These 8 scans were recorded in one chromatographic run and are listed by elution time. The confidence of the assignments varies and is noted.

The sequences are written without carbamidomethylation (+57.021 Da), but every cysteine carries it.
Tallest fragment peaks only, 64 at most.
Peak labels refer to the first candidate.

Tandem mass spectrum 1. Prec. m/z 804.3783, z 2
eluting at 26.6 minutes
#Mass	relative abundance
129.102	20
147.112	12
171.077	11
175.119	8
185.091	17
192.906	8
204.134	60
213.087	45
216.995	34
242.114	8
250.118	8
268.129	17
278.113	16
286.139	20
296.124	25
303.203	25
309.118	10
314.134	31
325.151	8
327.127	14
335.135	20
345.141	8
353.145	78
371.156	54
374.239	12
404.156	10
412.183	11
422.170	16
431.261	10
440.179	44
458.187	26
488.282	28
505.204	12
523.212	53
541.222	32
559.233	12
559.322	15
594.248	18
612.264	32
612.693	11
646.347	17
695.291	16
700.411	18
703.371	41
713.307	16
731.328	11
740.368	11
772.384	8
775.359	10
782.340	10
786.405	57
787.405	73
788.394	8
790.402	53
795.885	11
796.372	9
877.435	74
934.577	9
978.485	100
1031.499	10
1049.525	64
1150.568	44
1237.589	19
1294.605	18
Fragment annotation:
147.11: y1 +K
204.13: y2 +G
303.20: y3 +V
374.24: y4 +A
431.26: y5 +G
488.28: y6 +G
559.32: y7 +A
646.35: y8 +S
703.37: y9 +G
790.40: y10 +S
877.44: y11 +S
978.49: y12 +T
1049.53: y13 +A
1150.57: y14 +T
1237.59: y15 +S
213.09: b2 +[Delta:H(2)C(2)]-EG
314.13: b3 +T
371.16: b4 +G
458.19: b5 +S
559.23: b6 +T
129.10: y1-H2O
1031.50: y13-H2O
296.12: b3-H2O
353.15: b4-H2O
440.18: b5-H2O
541.22: b6-H2O
612.26: b7-H2O
713.31: b8-H2O
185.09: a2
286.14: a3
Peptide call: [Delta:H(2)C(2)]-EGTGSTATSSGSAGGAVGK
P(correct): 0.90
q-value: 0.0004
Measured neutral mass: 1606.742 Da
Order not shown by the fragments: E1-G2

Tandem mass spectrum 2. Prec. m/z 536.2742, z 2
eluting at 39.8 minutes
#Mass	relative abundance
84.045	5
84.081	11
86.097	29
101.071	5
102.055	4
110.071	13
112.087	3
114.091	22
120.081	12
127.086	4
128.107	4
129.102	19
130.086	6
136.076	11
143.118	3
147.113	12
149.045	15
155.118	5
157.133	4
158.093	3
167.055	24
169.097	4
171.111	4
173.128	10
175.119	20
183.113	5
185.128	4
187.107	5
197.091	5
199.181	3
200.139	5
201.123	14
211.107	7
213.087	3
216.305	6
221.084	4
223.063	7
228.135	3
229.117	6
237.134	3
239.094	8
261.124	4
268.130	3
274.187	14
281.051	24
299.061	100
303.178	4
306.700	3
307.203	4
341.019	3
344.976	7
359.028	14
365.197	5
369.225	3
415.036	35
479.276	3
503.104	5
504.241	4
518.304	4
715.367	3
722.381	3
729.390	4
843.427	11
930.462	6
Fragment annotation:
175.12: y1 +R
303.18: y2 +Q
729.39: y6
365.20: y6^2
843.43: y8 +GG
930.46: y9 +S
229.12: b2 +[Acetyl]-VS
158.09: y1-NH3
211.11: b2-H2O
268.13: b3-H2O
114.09: a1
201.12: a2
84.05: imm. E-H2O
86.10: imm. L/I
101.07: imm. Q
102.06: imm. E
112.09: imm. R-NH3
Peptide call: [Acetyl]-VSGGPSLEQR
P(correct): 0.65
Measured neutral mass: 1070.534 Da

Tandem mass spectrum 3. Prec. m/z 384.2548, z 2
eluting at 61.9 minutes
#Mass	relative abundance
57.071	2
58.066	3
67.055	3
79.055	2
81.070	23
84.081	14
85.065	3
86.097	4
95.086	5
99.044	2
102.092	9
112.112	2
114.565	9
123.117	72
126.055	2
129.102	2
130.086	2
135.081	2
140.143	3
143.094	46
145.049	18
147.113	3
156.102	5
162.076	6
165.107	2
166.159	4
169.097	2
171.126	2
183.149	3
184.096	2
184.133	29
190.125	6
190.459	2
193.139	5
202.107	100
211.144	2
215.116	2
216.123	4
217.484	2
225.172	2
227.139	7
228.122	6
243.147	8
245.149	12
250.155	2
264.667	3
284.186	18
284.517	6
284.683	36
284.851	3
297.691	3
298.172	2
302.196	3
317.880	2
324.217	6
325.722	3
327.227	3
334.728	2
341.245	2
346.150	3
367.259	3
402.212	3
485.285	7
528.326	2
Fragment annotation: -
Peptide call: not identified
Measured neutral mass: 766.495 Da

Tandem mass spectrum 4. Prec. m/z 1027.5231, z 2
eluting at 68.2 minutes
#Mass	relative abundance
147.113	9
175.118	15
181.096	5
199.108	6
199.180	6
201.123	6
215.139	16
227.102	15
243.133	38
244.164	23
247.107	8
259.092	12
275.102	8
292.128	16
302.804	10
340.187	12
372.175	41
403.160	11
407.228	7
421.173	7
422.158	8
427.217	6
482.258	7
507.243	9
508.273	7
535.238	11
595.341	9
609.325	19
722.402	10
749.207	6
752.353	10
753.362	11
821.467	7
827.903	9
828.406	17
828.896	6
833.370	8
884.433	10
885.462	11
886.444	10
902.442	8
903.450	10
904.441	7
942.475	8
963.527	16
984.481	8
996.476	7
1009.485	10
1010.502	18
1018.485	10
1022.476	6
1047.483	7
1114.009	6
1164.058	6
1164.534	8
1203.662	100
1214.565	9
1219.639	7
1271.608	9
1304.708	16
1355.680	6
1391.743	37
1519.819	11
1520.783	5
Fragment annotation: -
Peptide call: no confident match
Measured neutral mass: 2053.032 Da

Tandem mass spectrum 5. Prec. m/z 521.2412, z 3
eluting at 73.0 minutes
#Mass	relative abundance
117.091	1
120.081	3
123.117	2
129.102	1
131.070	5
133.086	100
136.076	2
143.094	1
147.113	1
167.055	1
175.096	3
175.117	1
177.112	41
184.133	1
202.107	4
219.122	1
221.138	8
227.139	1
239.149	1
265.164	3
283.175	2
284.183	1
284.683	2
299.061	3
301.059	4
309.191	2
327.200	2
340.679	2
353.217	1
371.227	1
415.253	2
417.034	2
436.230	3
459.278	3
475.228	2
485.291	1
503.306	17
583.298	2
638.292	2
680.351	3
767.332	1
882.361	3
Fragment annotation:
175.12: y1 +R
436.23: y3 +FN
583.30: y4 +F
680.35: y5 +P
340.68: y5^2
475.23: b3 +[Acetyl]-RFE
638.29: b4 +Y
767.33: b5 +E
882.36: b6 +D
120.08: imm. F
136.08: imm. Y
Peptide call: [Acetyl]-RFEYEDPFFNR
P(correct): 0.30
Measured neutral mass: 1560.702 Da

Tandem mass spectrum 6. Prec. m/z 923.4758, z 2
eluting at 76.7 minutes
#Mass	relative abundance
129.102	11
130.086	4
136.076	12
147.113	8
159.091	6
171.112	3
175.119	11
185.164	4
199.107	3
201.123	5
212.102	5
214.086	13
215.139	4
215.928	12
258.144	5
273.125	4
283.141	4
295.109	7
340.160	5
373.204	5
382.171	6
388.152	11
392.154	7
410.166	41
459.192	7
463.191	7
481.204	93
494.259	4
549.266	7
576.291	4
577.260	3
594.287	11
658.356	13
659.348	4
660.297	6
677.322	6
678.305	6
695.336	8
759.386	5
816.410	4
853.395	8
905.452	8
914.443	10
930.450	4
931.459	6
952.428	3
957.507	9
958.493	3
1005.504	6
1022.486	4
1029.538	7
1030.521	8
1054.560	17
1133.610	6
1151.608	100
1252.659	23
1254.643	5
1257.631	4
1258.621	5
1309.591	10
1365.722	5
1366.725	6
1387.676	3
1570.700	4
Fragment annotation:
147.11: y1 +K
658.36: y5
957.51: y8 +PTT
1054.56: y9 +P
1151.61: y10 +P
1252.66: y11 +T
410.17: b4
481.20: b5 +A
594.29: b6 +L
695.34: b7 +T
129.10: y1-H2O
130.09: y1-NH3
392.15: b4-H2O
463.19: b5-H2O
577.26: b6-NH3
677.32: b7-H2O
678.31: b7-NH3
382.17: a4
171.11: internal TP-CO
199.11: internal TP
212.10: internal PN
215.14: internal LT
283.14: internal PNA
340.16: internal GPNA
494.26: internal PPPTT
159.09: imm. W
Peptide call: [Delta:H(2)C(2)]-DGPNALTPPPTTPEWVK
P(correct): 0.80
Measured neutral mass: 1844.937 Da

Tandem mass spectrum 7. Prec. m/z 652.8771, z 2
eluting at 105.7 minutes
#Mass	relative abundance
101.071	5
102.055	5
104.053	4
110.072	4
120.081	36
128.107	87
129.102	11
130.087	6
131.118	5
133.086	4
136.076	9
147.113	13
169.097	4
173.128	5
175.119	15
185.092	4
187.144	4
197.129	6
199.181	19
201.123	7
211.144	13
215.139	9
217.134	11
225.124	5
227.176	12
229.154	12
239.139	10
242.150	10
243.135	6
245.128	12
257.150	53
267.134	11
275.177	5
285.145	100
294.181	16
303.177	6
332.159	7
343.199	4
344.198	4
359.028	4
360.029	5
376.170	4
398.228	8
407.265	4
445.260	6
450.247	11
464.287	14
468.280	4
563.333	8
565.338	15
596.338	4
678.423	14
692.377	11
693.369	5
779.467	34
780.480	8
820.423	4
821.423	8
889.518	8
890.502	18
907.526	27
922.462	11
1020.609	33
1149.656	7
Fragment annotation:
147.11: y1 +K
294.18: y2 +F
407.27: y3 +L
464.29: y4 +G
565.34: y5 +T
678.42: y6 +L
779.47: y7 +T
907.53: y8 +Q
1020.61: y9 +I
1149.66: y10 +E
285.15: b2 +[Acetyl]-IE
398.23: b3 +I
129.10: y1-H2O
130.09: y1-NH3
889.52: y8-H2O
890.50: y8-NH3
445.26: y8-H2O^2
267.13: b2-H2O
128.11: a1
257.15: a2
187.14: internal TL-CO
197.13: internal TL-H2O
215.14: internal TL
225.12: internal EI-H2O
242.15: internal IQ
243.14: internal EI
343.20: internal IQT
101.07: imm. Q
102.06: imm. E
120.08: imm. F
Peptide call: [Acetyl]-IEIQTLTGLFK
P(correct): 0.80
Measured neutral mass: 1303.740 Da

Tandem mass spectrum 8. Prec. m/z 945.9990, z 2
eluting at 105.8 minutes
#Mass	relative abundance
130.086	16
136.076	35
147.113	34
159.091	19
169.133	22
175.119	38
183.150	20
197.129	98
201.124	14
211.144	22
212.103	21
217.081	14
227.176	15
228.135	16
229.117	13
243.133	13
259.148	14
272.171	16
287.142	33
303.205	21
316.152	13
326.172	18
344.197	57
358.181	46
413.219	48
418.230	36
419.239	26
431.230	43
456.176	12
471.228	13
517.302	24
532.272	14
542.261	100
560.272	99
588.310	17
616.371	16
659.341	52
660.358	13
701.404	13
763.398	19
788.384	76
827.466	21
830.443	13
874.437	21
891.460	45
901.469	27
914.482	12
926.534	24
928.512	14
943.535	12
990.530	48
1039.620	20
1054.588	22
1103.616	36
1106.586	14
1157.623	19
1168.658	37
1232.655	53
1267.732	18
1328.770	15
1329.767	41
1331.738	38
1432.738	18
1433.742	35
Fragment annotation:
147.11: y1 +K
303.21: y3 +GV
418.23: y4 +D
517.30: y5 +V
616.37: y6 +V
763.40: y7 +M[Oxidation]
891.46: y8 +Q
990.53: y9 +V
1103.62: y10 +L
1232.66: y11 +E
1331.74: y12 +V
197.13: b2 +[Delta:H(2)C(2)]-LG
344.20: b3 +F
431.23: b4 +S
560.27: b5 +E
659.34: b6 +V
788.38: b7 +E
901.47: b8 +L
130.09: y1-NH3
827.47: y8-CH4SO
874.44: y8-NH3
926.53: y9-CH4SO
1039.62: y10-CH4SO
1168.66: y11-CH4SO
1267.73: y12-CH4SO
413.22: b4-H2O
542.26: b5-H2O
169.13: a2
201.12: internal EV-CO
217.08: internal SE
228.14: internal VQ
229.12: internal EV
243.13: internal EL
316.15: internal SEV
Peptide call: [Delta:H(2)C(2)]-LGFSEVELVQM[Oxidation]VVDGVK
P(correct): 0.90
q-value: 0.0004
Measured neutral mass: 1889.983 Da
Order not shown by the fragments: L1-G2, G15-V16

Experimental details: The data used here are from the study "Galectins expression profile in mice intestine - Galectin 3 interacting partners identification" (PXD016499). Source organism: Mus musculus. The study asks whether glycolipid- and galectin-driven (GL-Lect) endocytosis operates in mouse intestinal enterocytes. Galectins in jejunum enterocyte lysates were enriched with lactose beads and identified by MS. His-tagged galectin-3 bound to jejunum (versus PBS alone) was pulled down with Ni-NTA to identify its binding partners. Experimental condition: strain: C57BL/6; material: jejunum enterocytes. Digestion protease: trypsin. MS/MS fragmentation: HCD.